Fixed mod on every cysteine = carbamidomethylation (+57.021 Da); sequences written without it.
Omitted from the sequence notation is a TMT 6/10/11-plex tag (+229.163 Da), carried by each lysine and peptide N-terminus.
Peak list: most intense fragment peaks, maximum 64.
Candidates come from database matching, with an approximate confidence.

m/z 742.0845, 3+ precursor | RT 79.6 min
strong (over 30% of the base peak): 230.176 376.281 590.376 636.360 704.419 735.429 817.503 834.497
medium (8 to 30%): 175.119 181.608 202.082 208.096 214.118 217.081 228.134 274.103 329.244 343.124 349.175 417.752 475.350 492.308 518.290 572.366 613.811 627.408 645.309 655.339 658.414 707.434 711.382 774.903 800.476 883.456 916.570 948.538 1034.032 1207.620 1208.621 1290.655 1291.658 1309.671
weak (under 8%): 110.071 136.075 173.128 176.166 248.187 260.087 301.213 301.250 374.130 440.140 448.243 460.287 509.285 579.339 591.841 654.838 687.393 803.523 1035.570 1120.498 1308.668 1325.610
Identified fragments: 376.281 y1 +K | 475.350 y2 +V | 590.376 y3 +S(+27.99) | 704.419 y4 +N | 817.503 y5 +L | 916.570 y6 +V | 329.244 b1 +V | 492.308 b2 +Y | 579.339 b3 +S | 636.360 b4 +G | 735.429 b5 +V | 834.497 b6 +V | 948.538 b7 +N | 1035.570 b8 +S | 1207.620 b10 +GD | 1308.668 b11 +T | 572.366 y3-H2O | 687.393 y4-NH3 | 800.476 y5-NH3 | 1290.655 b11-H2O | 1291.658 b11-NH3 | 301.250 a1 | 707.434 a5 | 202.082 int NS | 214.118 int VN | 217.081 int DT | 228.134 int LN | 260.087 int SGD | 274.103 int GDT | 136.075 imm Y | 1208.621 b10 M+1 | 1309.671 b11 M+1
Matches:
1. VYSGVVNSGDTVLNS(+27.99)VK [90%]
Elemental formula: C92[13C]8H164N22[15N]2O32; Calculated mass: 2223.2153 Da; Error: +7.4 ppm; Intensity explained: 68%; Cleavages seen: 15 of 16; Organism: Escherichia coli; Precursor neutral mass: 2223.232 Da

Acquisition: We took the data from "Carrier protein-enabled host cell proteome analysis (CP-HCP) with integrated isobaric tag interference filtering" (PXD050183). Sample from Escherichia coli. Conditions of this sample: strain: DH5-alpha; material: cell lysate digest; medium: LB broth. Digested with trypsin. Spectra were acquired by HCD fragmentation; the instrument was Orbitrap Fusion.